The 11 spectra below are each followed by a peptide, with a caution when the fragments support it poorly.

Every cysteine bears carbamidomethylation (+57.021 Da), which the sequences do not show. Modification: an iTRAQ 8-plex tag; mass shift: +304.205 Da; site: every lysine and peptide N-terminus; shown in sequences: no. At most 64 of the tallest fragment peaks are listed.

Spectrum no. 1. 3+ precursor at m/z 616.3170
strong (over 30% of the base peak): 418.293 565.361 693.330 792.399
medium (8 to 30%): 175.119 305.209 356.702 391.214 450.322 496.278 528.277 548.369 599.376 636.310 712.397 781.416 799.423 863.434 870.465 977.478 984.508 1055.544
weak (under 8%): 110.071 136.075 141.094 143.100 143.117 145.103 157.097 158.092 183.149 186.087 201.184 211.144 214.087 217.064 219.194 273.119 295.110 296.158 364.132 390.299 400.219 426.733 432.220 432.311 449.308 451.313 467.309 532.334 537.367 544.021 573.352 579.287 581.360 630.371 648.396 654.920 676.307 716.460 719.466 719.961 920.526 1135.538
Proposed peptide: IFM(+15.99)SANAVGGFQQ(+0.98)R, probability 0.65; alternatively IFM(+15.99)SANAVGGFQ(+0.98)QR, probability 0.30
Positional isomers that this scan does not fully resolve.
Protein: Elongation factor 1-gamma (PHATRDRAFT_26176, B7FUD3)
Measured neutral mass: 1845.929 Da
Ions assigned under the best match: {"y1": 175.119, "y3": 432.220, "y4": 579.287, "y5": 636.310, "y6": 693.330, "y7": 792.399, "y8": 863.434, "y9": 977.478, "y11": 1135.538, "b1": 418.293, "b2": 565.361, "b3": 712.397, "b4": 799.423, "b5": 870.465, "b6": 984.508, "b7": 1055.544, "y1-NH3": 158.092, "y6-NH3": 676.307, "b3-CH4SO": 648.396, "b4-H2O": 781.416, "a1": 390.299, "a2": 537.367, "internal VG": 157.097, "internal AN": 186.087, "internal SAN": 273.119, "internal FM(+15.99)": 295.110, "intact tag": 305.209}

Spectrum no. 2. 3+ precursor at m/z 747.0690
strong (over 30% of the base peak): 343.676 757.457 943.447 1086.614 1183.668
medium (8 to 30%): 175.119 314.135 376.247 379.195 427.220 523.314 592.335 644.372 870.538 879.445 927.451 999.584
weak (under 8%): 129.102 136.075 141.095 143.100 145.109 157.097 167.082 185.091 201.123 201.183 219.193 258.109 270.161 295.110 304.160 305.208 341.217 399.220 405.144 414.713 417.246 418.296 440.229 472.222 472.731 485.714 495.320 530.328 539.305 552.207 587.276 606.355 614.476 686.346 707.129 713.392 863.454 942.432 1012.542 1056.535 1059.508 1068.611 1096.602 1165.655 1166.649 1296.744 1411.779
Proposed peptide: AFM(+31.99)AADLPSELINLLER, probability 0.90
Calculated monoisotopic mass: 2238.1873 Da
Bond coverage: 15 of 16
Protein: Clathrin heavy chain (CHC, B7G4Y3)
Measured neutral mass: 2238.185 Da
Order not fixed by the main ion series: none
Ions assigned: {"y1": 175.119, "y2": 304.160, "y3": 417.246, "y4": 530.328, "y5": 644.372, "y6": 757.457, "y7": 870.538, "y8": 999.584, "y9": 1086.614, "y10": 1183.668, "y10(2+)": 592.335, "y11": 1296.744, "y12": 1411.779, "b1": 376.247, "b2": 523.314, "b3": 686.346, "b6": 943.447, "b7": 1056.535, "y9-H2O": 1068.611, "y10-H2O": 1165.655, "y10-NH3": 1166.649, "a2": 495.320, "internal PS-CO": 157.097, "internal PS-H2O": 167.082, "internal PS": 185.091, "internal AAD": 258.109, "internal PSE": 314.135, "internal LIN": 341.217, "internal LPSE": 427.220}

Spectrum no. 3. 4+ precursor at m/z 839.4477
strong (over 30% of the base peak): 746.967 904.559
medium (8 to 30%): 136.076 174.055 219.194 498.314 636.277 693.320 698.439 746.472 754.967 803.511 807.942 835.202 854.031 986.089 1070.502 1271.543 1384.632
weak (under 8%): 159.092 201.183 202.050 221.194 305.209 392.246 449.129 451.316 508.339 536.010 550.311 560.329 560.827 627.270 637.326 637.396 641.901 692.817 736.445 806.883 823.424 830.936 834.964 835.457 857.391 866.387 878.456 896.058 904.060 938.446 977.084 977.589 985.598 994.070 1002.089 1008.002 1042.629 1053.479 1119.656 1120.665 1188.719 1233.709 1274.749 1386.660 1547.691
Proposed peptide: SGTSWDDW(+31.99)LYTTLPNLKVEGK, probability 0.90
Calculated monoisotopic mass: 3353.7912 Da
Bond coverage: 15 of 20
Protein: Flavodoxin-like domain-containing protein (PTTT1_LOCUS35102, A0A8J9X989)
Measured neutral mass: 3353.762 Da
Order not fixed by the main ion series: G2-T3, S4-W5, N15-K17, V18-E19
Ions assigned: {"y1": 451.316, "y2": 508.339, "y4": 736.445, "y7(2+)": 698.439, "y8(2+)": 746.967, "y8(3+)": 498.314, "y9(2+)": 803.511, "y9(3+)": 536.010, "y10(2+)": 854.031, "y11(2+)": 904.559, "y12(2+)": 986.089, "y13(2+)": 1042.629, "b1": 392.246, "b3": 550.311, "b5": 823.424, "b6": 938.446, "b7": 1053.479, "b8": 1271.543, "b9": 1384.632, "b10": 1547.691, "y12-H2O(2+)": 977.084, "y12-NH3(2+)": 977.589, "precursor-NH3(4+)": 835.202, "internal DDW(+31.99)": 449.129, "internal PNLKVE": 985.598, "imm(Y)": 136.076, "imm(W)": 159.092, "precursor-NH3(4+) iso1": 835.457}

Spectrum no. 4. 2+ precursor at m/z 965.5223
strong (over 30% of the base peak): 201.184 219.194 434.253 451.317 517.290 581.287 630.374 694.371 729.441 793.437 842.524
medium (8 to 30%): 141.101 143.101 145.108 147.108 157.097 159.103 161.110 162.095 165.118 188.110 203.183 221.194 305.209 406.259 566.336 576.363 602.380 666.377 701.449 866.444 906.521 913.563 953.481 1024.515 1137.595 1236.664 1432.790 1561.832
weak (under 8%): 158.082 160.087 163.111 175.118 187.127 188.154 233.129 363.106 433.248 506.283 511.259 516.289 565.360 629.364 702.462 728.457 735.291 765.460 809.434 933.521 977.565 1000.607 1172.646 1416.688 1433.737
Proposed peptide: EM(+15.99)IVLASGNEN(+0.98)K, probability 0.65; alternatively EM(+15.99)IVLASGN(+0.98)ENK, probability 0.30
Positional isomers that this scan does not fully resolve.
Protein: Uncharacterized protein (PTTT1_LOCUS30580, A0A8J9X5B4)
Measured neutral mass: 1929.030 Da
Ions assigned under the best match: {"y1": 451.317, "y2": 566.336, "y4": 809.434, "y5": 866.444, "y6": 953.481, "y7": 1024.515, "y8": 1137.595, "y9": 1236.664, "b1": 434.253, "b2": 581.287, "b3": 694.371, "b4": 793.437, "b5": 906.521, "b6": 977.565, "y11-CH4SO": 1432.790, "b2-CH4SO": 517.290, "b3-CH4SO": 630.374, "b4-CH4SO": 729.441, "b5-CH4SO": 842.524, "b6-CH4SO": 913.563, "a1": 406.259, "a3": 666.377, "precursor-CH4SO(2+)": 933.521, "intact tag": 305.209}

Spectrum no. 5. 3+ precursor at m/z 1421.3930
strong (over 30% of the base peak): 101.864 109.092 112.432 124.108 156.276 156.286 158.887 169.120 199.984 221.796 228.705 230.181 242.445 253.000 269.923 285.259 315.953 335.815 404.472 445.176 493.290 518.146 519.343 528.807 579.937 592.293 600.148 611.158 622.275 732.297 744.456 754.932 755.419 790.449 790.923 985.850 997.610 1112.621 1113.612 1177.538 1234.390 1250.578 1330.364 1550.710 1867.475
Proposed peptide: ITPQPGVDPVEAAAAVAGESSTATWTVVWTDLLTACDR picked at isotope +2, probability 0.60
Measured neutral mass: 4261.157 Da (M+2 peak)
Ions assigned: {"y10": 1250.578, "b2": 519.343, "b4": 744.456, "b8": 1112.621}

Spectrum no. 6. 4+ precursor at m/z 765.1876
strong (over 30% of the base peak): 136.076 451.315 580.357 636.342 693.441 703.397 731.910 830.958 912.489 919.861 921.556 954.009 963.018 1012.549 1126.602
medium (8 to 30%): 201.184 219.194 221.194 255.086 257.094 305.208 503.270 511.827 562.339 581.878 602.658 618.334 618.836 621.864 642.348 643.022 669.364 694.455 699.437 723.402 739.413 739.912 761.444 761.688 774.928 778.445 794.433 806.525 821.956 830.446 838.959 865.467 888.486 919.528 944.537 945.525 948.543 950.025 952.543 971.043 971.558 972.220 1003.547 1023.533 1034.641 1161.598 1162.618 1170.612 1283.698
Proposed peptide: KYDNLYGPTYTVLDLLQ(+0.98)K, probability 0.99
Calculated monoisotopic mass: 3056.7202 Da
Bond coverage: 12 of 17
Protein: Geranylgeranyl diphosphate reductase, chloroplastic (PTTT1_LOCUS1495, A0A8J9T4A5)
Measured neutral mass: 3056.721 Da
Order not fixed by the main ion series: K1-L5, P8-T9
Ions assigned: {"y1": 451.315, "y2": 580.357, "y3": 693.441, "y4": 806.525, "y5": 921.556, "y6": 1034.641, "b5(2+)": 621.864, "b6(2+)": 703.397, "b7(2+)": 731.910, "b9(2+)": 830.958, "b10(2+)": 912.489, "b11(2+)": 963.018, "b12(2+)": 1012.549, "b14(2+)": 1126.602, "b7-NH3(2+)": 723.402, "b9-H2O(2+)": 821.956, "b11-H2O(2+)": 954.009, "b12-H2O(2+)": 1003.547, "imm(Y)": 136.076}

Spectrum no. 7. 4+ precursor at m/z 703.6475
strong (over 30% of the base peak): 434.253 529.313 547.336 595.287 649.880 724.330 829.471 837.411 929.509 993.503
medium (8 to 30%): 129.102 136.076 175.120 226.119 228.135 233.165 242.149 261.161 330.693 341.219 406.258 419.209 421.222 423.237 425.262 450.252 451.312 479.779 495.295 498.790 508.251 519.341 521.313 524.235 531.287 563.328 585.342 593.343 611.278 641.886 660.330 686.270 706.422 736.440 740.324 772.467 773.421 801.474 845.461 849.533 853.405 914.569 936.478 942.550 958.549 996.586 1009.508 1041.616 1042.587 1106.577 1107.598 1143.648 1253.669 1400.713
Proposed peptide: EIP(+15.99)AGGLVQLLFFIGVLESSVM(+15.99)R, probability 0.70
Measured neutral mass: 2810.561 Da
Ions assigned: {"y1": 175.120, "y3": 421.222, "y4": 508.251, "y5": 595.287, "y6": 724.330, "y7": 837.411, "y7(2+)": 419.209, "y8": 936.478, "y9": 993.503, "y10": 1106.577, "y11": 1253.669, "y12": 1400.713, "b1": 434.253, "b2": 547.336, "b6": 845.461, "b7": 958.549, "y5-CH4SO": 531.287, "y6-CH4SO": 660.330, "y10-CH4SO": 1042.587, "a1": 406.258, "a2": 519.341, "internal VQ": 228.135, "internal LF-CO": 233.165, "internal QL": 242.149, "internal LF": 261.161, "internal LVQ": 341.219, "internal LLFF": 521.313}

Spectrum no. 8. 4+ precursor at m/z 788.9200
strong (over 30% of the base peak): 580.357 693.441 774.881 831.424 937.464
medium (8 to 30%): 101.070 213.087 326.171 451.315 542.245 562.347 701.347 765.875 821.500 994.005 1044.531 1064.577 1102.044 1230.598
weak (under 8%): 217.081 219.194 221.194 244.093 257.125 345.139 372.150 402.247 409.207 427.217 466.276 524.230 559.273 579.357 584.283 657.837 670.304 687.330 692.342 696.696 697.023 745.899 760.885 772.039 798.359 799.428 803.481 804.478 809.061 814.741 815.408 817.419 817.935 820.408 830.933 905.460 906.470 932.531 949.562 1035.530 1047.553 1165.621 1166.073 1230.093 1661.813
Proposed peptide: M(+15.99)RLTQGCFSFLPDLTDQQIEK picked at isotope +1, probability 0.99
Calculated monoisotopic mass: 3150.6303 Da
Bond coverage: 12 of 20
Protein: Multifunctional fusion protein (rbcS, Q9TK51)
Measured neutral mass: 3151.651 Da (M+1 peak)
Order not fixed by the main ion series: M1-F8, P12-D13
Ions assigned: {"y1": 451.315, "y2": 580.357, "y3": 693.441, "y4": 821.500, "y5": 949.562, "y6": 1064.577, "y7": 1165.621, "y10(2+)": 745.899, "b8(2+)": 657.837, "b9(2+)": 701.347, "b10(2+)": 774.881, "b11": 1661.813, "b11(2+)": 831.424, "b13(2+)": 937.464, "b14(2+)": 994.005, "b15(2+)": 1044.531, "b16(2+)": 1102.044, "b17(2+)": 1166.073, "b18(2+)": 1230.093, "y2-H2O": 562.347, "y4-H2O": 803.481, "y4-H2O(2+)": 402.247, "y5-H2O(2+)": 466.276, "y6-NH3": 1047.553, "b4-H2O": 804.478, "b5-H2O": 932.531, "b9-H2O(2+)": 692.342, "b10-H2O(2+)": 765.875, "b15-H2O(2+)": 1035.530, "internal PD": 213.087, "internal TD": 217.081, "internal DQ": 244.093, "internal QQ": 257.125, "internal LPD": 326.171, "internal TDQ": 345.139, "internal DQQ": 372.150, "internal PDLT": 427.217, "internal PDLTD": 542.245, "internal PDLTDQ": 670.304, "imm(Q)": 101.070, "b18(2+) iso1": 1230.598}

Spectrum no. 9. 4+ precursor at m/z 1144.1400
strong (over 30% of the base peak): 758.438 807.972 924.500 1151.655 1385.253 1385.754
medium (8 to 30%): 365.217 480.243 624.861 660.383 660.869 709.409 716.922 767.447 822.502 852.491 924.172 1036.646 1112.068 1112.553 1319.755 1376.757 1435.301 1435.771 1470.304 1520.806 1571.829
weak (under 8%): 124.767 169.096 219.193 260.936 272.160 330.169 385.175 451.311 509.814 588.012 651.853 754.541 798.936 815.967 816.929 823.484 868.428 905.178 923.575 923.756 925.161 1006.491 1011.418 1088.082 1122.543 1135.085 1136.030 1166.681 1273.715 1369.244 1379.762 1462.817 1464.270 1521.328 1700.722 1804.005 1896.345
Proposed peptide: none found
Measured neutral mass: 4572.531 Da

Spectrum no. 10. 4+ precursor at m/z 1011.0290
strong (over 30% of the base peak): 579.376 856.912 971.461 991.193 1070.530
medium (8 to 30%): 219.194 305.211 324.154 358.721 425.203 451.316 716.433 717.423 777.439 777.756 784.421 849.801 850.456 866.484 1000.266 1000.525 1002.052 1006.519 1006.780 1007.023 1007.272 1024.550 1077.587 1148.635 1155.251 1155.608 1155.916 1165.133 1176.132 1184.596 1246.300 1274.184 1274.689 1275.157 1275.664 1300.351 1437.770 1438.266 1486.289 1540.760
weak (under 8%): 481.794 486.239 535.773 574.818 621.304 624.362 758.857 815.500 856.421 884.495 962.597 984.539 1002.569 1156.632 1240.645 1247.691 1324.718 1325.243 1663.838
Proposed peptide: SSTFEDVPPETPVPLTVDEIQSVVADFVHGAK with a sodium ion in place of a proton (+21.982 Da) (unlocalised), probability 0.40
Measured neutral mass: 4040.087 Da
Ions assigned: {"y1": 451.316, "y3": 579.376, "y4": 716.433, "y4(2+)": 358.721, "y5": 815.500, "y6(2+)": 481.794, "y7": 1077.587, "y8": 1148.635, "y8(2+)": 574.818, "y9": 1247.691, "y9(2+)": 624.362, "y19(2+)": 1176.132, "y19(3+)": 784.421, "y21(2+)": 1274.184, "y21(3+)": 849.801, "y22(2+)": 1324.718, "y24(2+)": 1437.770, "y25(2+)": 1486.289, "y25(3+)": 991.193, "b5": 856.421, "b6": 971.461, "b7": 1070.530, "precursor-H2O(4+)": 1006.519, "precursor-NH3(4+)": 1006.780, "internal PPE": 324.154, "internal PPET": 425.203, "intact tag": 305.211, "precursor-NH3(4+) iso1": 1007.023, "precursor-NH3(4+) iso2": 1007.272, "y21(2+) iso1": 1274.689, "y24(2+) iso1": 1438.266}

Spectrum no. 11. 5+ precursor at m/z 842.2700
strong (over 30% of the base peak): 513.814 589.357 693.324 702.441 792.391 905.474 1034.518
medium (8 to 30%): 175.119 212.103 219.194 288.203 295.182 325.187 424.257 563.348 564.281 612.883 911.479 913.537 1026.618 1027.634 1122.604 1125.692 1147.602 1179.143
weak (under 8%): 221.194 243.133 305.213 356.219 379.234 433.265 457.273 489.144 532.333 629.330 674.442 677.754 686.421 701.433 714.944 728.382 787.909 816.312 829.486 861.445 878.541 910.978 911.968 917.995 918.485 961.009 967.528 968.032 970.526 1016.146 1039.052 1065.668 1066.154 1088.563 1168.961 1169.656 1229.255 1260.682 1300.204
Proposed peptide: QVGIPNLVVFLNKVDLVDDEELLELVEM(+15.99)EIR picked at isotope +2, probability 0.95
Calculated monoisotopic mass: 4204.3166 Da
Bond coverage: 18 of 30
Protein: Elongation factor Tu, chloroplastic (TufA, B7GA11)
Measured neutral mass: 4206.314 Da (M+2 peak)
Order not fixed by the main ion series: P5-N6, V9-V14, D15-V17, D18-E21, M28-E29
Ions assigned: {"y1": 175.119, "y2": 288.203, "y4": 564.281, "y5": 693.324, "y6": 792.391, "y7": 905.474, "y8": 1034.518, "y9": 1147.602, "y10": 1260.682, "b1": 433.265, "b2": 532.333, "b3": 589.357, "b4": 702.441, "b6": 913.537, "b7": 1026.618, "b8": 1125.692, "b14(2+)": 1065.668, "b17(2+)": 1229.255, "y8-CH4SO": 970.526, "internal PN": 212.103, "internal EL": 243.133, "internal IPN": 325.187, "internal ELL": 356.219, "internal PNLV": 424.257, "internal DDEE": 489.144, "intact tag": 305.213}

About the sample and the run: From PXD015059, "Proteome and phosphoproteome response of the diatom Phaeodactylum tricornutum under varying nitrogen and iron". The origin of the sample is Phaeodactylum tricornutum. Cleaved with trypsin. Measured on LTQ Orbitrap Velos.